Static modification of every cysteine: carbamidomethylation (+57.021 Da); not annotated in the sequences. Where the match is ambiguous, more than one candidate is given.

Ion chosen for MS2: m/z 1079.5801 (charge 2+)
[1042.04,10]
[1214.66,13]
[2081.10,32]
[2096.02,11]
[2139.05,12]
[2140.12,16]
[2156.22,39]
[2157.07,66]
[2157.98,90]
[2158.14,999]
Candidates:
1) IITNEMNKPISQSIAEIEK [60%]
2) another sequence or form [40%]
What each peak is:
[1042.04,10] "?"
[1214.66,13] "y11"
[2081.10,32] "?"
[2096.02,11] "?"
[2139.05,12] "?"
[2140.12,16] "?"
[2156.22,39] "?"
[2157.07,66] "?"
[2157.98,90] "?"
[2158.14,999] "p"

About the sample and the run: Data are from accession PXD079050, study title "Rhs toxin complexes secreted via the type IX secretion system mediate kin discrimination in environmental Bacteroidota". The sample was taken from Chryseobacterium nematophagum. Recorded for this sample: material: culture supernatant (secreted proteins); genotype: wild type; time: overnight culture; extract: TCA precipitation. Enzymatic digestion was performed using trypsin. The instrument was timsTOF HT.